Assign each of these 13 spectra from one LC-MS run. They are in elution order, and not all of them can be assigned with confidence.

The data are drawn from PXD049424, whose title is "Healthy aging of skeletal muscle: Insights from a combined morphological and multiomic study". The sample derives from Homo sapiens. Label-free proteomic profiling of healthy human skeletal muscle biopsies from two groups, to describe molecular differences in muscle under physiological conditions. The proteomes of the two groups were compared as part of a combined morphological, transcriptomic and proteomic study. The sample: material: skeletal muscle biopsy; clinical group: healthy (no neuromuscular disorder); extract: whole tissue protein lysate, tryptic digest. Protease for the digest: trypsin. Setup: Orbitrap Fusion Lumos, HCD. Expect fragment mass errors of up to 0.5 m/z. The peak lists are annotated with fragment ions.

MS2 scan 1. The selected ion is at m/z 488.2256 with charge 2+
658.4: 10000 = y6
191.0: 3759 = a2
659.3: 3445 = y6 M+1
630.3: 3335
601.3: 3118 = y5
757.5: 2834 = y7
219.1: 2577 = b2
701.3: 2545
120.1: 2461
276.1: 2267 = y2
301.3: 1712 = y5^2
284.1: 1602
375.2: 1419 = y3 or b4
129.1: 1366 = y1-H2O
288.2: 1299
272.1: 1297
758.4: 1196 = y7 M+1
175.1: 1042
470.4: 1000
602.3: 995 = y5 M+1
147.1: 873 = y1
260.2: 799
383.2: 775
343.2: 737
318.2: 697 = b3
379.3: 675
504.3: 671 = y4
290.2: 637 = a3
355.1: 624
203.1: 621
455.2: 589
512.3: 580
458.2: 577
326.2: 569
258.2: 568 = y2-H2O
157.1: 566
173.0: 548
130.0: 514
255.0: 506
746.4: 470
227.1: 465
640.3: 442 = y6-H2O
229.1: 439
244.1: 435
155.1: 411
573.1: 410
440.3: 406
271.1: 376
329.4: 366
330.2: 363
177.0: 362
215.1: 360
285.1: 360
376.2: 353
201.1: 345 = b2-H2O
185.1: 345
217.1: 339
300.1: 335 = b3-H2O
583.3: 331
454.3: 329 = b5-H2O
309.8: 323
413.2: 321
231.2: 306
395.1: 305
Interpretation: DCVGPEVEK
Confidence: very likely, 90%
Measured neutral mass: 974.437 Da

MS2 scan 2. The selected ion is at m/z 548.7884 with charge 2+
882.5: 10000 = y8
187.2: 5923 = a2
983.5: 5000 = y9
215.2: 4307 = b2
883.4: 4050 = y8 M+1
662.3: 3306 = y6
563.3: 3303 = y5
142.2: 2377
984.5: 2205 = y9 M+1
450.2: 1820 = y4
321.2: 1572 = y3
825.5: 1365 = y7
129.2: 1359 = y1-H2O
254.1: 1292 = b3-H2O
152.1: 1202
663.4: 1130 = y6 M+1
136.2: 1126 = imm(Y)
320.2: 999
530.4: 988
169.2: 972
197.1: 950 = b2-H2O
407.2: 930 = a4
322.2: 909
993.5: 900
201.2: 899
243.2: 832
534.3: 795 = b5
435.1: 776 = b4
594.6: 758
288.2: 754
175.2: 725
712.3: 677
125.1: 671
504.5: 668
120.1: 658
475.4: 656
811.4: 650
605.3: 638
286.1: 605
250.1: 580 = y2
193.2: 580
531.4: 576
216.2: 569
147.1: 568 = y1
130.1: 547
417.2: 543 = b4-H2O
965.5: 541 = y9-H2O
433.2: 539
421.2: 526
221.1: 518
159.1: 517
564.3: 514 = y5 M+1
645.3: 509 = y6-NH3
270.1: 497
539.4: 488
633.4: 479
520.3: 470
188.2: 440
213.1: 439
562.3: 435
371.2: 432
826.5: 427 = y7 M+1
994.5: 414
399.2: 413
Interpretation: LTGYVLEACK
Confidence: very likely, 90%
Measured neutral mass: 1095.562 Da

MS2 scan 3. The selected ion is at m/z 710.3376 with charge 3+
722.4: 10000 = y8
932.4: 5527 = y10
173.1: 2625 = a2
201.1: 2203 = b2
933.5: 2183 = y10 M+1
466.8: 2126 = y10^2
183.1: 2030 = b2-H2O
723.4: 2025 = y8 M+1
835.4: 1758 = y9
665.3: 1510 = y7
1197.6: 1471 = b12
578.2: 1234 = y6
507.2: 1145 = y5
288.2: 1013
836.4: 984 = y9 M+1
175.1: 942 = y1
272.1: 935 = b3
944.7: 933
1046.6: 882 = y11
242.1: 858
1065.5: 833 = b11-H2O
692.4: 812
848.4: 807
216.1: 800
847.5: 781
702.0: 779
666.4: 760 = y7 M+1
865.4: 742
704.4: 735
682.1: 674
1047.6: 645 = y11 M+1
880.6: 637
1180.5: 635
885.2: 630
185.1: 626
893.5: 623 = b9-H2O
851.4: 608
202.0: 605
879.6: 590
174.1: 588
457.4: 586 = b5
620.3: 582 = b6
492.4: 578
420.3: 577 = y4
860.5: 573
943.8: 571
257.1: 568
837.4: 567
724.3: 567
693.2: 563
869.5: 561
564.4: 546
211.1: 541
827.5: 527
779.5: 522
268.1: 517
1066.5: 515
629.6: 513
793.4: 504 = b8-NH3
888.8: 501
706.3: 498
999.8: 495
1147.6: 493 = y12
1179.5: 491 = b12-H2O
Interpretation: SLAGQYSCTATNPIGSASSSAR
Confidence: very likely, 90%
Measured neutral mass: 2127.991 Da

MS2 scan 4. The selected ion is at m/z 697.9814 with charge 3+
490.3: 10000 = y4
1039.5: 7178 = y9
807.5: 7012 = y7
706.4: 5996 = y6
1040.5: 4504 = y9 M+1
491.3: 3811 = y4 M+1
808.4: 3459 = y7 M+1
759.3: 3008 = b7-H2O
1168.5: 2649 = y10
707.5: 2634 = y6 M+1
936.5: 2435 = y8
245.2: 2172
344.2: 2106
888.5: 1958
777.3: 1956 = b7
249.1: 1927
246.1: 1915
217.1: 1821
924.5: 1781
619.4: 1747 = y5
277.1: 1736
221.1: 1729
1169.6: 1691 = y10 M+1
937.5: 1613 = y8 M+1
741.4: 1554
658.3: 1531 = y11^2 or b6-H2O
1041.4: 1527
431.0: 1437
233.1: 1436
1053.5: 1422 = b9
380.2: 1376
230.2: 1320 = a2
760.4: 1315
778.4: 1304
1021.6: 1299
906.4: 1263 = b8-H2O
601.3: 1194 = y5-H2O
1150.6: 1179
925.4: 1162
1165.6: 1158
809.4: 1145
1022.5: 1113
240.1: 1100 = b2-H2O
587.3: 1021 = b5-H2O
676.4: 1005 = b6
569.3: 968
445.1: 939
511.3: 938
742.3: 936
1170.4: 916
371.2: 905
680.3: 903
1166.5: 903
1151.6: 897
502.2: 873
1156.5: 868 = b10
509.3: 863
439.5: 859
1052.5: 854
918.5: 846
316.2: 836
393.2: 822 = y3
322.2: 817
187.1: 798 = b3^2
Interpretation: EKDTMATFECETSEPFVK
Confidence: very likely, 90%
Measured neutral mass: 2090.922 Da

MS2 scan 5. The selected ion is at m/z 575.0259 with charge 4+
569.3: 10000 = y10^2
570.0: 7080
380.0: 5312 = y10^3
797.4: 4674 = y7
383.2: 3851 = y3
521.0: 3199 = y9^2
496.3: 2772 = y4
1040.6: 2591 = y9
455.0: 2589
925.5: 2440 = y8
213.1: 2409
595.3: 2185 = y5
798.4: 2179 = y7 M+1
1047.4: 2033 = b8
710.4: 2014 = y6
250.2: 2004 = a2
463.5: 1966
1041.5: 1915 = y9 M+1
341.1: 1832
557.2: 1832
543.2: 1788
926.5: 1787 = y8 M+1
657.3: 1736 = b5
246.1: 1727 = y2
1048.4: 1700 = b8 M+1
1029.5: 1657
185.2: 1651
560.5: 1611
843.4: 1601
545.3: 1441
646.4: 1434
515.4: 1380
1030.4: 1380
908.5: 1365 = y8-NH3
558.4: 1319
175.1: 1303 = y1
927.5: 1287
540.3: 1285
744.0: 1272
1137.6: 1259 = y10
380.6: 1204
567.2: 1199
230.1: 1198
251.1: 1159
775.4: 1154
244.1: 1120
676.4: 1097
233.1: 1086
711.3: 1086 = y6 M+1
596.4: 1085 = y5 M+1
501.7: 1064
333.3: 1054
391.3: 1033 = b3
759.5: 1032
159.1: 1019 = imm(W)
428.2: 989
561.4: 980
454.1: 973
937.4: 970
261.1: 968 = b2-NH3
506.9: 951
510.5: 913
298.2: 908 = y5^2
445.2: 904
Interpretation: NYLHEWTCLPDQSDVIHAR
Confidence: very likely, 90%
Measured neutral mass: 2296.074 Da

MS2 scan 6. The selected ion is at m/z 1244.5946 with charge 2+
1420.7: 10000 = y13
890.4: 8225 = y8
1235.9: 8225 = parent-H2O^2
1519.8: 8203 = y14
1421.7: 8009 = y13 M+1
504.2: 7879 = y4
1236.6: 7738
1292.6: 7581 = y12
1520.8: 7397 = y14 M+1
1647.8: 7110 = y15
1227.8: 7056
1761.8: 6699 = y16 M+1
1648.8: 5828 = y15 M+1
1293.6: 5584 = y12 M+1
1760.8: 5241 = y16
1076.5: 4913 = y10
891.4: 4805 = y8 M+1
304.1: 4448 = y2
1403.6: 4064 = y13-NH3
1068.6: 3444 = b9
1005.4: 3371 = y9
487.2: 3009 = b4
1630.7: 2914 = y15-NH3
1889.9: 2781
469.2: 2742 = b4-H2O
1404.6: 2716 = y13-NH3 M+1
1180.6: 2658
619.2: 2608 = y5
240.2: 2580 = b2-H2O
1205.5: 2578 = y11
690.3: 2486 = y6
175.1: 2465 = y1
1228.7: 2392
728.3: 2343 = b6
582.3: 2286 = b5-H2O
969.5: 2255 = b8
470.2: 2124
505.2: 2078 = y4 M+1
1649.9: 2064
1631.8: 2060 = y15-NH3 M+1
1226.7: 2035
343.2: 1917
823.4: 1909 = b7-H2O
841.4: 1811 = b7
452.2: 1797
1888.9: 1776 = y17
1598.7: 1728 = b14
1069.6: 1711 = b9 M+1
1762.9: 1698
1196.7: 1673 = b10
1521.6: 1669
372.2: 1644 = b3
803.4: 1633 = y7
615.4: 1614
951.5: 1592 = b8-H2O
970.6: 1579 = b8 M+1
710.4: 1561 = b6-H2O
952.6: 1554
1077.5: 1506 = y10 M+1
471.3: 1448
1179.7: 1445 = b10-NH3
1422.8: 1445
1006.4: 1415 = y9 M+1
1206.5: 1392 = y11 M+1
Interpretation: EKNDLQLQVQSEADSLADAEER
Confidence: near certain, 99%
Calculated mass: 2487.1725 Da | Matched intensity: 81% | Backbone bonds with an ion: 18 of 21 | Measured neutral mass: 2487.175 Da | Stretches of unproven order: E1-N3, A19-E20

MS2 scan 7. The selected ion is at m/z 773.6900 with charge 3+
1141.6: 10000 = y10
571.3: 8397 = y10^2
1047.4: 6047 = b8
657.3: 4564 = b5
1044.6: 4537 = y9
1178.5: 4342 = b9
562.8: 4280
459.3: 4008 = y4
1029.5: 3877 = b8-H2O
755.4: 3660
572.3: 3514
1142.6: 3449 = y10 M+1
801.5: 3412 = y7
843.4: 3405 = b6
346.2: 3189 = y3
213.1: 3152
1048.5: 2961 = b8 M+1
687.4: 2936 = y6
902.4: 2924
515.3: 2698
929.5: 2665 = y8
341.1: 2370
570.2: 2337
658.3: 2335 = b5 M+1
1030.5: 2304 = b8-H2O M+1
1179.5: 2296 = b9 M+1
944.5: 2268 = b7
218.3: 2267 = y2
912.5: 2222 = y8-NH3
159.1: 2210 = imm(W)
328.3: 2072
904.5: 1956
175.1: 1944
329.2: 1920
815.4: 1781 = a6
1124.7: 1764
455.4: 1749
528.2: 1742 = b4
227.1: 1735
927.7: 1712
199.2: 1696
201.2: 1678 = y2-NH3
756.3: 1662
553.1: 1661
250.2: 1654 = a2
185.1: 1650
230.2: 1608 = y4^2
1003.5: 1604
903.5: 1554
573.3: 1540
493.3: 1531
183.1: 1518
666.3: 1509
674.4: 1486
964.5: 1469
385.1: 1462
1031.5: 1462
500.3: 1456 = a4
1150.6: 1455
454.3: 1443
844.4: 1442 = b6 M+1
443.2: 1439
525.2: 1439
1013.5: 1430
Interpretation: NYLHEWTCMPDQNDIIQAK
Confidence: very likely, 90%
Measured neutral mass: 2318.048 Da

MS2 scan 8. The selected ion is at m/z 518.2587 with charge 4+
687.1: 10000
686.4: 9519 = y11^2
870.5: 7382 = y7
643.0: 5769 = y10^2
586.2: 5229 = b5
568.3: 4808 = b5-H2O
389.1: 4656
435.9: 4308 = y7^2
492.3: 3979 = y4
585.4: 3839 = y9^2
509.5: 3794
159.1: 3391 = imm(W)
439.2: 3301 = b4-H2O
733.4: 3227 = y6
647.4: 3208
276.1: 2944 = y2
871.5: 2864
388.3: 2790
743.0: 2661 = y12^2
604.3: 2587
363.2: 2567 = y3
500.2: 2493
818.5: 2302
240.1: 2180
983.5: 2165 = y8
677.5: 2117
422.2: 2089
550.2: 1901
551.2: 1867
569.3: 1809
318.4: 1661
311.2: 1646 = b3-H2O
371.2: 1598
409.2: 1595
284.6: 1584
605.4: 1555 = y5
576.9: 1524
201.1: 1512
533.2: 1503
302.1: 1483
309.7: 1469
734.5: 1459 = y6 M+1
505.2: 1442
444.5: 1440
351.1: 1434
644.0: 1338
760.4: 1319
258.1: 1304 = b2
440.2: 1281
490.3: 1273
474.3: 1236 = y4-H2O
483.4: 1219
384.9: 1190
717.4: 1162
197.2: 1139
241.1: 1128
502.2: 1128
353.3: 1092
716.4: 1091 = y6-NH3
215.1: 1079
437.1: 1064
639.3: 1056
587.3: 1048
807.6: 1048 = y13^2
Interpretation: EKAQELSDWIHQLESEK
Confidence: near certain, 99%
Calculated mass: 2069.0065 Da | Matched intensity: 47% | Backbone bonds with an ion: 13 of 16 | Measured neutral mass: 2069.006 Da | Stretches of unproven order: E1-K2, A3-Q4, E16-K17

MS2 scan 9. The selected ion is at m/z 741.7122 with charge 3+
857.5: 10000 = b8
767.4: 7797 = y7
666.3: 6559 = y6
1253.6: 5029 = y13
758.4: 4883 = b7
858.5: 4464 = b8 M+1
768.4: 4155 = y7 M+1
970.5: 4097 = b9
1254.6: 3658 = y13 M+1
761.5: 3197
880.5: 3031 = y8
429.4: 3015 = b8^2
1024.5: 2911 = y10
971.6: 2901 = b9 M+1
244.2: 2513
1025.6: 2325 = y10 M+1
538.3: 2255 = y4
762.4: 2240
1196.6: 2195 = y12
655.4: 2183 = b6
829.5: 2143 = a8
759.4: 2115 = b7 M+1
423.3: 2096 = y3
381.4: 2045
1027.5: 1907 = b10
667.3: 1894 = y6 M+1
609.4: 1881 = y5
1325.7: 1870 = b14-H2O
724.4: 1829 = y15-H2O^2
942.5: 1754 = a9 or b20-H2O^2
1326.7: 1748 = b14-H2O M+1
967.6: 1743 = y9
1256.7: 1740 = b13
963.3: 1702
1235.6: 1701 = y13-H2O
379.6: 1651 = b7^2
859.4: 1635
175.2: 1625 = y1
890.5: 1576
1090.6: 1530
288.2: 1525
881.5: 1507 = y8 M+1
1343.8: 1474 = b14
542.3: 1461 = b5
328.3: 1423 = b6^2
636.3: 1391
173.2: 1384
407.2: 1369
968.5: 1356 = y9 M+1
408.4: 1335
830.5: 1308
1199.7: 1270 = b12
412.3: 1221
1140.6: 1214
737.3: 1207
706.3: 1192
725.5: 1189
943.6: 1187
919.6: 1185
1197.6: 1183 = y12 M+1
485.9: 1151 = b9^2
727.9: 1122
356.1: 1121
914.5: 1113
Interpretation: RGITNLCVIGGDGSLTGADTFR
Confidence: very likely, 90%
Measured neutral mass: 2222.115 Da

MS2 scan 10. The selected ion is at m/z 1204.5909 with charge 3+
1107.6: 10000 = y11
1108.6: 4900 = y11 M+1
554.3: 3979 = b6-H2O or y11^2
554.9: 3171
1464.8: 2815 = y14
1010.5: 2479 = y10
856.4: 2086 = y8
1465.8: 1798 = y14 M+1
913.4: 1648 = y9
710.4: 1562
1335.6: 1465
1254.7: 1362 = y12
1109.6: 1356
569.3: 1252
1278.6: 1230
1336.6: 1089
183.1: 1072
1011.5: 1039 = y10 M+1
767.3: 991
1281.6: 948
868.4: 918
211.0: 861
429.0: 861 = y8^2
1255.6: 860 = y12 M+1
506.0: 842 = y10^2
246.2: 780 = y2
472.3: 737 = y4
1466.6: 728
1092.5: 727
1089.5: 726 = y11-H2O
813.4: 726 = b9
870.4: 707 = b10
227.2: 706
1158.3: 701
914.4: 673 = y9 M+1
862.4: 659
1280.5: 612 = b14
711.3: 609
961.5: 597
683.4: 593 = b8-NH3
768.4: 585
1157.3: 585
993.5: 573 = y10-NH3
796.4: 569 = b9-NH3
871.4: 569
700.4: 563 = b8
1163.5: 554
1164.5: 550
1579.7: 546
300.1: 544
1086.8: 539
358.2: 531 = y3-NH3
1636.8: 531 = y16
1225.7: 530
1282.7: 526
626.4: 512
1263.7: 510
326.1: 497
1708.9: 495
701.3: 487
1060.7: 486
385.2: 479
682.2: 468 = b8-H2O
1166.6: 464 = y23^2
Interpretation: AMAINAAGIGPPSEPSDPEVAGDPIFPPGPPSCPEVK
Confidence: very likely, 90%
Measured neutral mass: 3610.751 Da

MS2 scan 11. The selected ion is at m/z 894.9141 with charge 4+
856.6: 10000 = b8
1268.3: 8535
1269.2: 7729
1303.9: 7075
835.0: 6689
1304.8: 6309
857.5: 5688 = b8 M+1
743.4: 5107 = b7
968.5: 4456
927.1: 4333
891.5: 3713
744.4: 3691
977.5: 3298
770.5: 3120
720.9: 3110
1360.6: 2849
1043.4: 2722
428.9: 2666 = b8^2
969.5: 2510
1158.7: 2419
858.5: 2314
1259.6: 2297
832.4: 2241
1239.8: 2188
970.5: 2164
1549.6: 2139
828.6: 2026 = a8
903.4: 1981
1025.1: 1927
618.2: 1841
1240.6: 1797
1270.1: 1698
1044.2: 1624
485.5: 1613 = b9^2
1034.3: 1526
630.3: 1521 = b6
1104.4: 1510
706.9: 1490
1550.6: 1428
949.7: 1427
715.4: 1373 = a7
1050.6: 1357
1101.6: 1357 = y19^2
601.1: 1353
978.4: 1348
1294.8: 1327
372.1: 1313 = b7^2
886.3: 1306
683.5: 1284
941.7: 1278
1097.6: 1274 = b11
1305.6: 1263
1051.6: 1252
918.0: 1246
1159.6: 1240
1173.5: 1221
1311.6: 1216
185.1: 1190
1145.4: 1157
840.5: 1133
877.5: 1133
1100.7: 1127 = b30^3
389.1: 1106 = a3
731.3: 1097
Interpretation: RPYGVGLLIAGYDDMGPHIFQTCPSANYFDCR
Confidence: very likely, 90%
Measured neutral mass: 3575.627 Da

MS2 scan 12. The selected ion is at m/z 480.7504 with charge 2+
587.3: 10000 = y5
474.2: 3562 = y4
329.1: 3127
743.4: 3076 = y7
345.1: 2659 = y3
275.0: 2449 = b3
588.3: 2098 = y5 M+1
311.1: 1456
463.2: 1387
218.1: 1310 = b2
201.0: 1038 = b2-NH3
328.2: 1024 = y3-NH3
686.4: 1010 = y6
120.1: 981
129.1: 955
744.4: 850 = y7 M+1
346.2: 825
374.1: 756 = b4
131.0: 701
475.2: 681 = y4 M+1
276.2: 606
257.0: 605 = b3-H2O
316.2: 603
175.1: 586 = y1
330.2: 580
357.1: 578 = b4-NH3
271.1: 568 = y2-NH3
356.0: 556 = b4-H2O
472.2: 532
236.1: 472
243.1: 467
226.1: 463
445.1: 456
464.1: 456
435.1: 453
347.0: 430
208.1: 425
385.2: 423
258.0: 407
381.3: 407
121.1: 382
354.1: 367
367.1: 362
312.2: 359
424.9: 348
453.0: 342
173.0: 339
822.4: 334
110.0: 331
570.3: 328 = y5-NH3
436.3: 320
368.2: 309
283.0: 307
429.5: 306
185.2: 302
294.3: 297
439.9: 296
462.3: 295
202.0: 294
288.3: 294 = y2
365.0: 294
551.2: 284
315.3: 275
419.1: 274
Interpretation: CNGVLEGIR
Confidence: very likely, 90%
Measured neutral mass: 959.486 Da

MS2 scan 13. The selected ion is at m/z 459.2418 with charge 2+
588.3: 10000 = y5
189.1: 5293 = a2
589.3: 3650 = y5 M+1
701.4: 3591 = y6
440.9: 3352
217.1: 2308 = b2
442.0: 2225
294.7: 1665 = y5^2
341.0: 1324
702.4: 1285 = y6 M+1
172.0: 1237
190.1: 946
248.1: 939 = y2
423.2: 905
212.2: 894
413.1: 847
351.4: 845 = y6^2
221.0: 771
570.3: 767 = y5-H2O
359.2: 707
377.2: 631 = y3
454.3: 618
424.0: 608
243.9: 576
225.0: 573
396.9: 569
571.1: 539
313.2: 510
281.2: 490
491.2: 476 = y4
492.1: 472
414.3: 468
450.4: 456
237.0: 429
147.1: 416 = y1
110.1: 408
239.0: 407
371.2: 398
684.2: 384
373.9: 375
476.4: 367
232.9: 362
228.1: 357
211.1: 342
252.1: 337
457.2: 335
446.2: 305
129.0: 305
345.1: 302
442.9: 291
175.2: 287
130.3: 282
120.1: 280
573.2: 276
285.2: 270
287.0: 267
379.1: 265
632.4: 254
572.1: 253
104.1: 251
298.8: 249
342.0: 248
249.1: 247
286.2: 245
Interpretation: CIIPNETK
Confidence: toss-up, 45%
Next best: CLIPNETK [toss-up, 45%]
These differ only by I and L, which have the same mass.
Measured neutral mass: 916.469 Da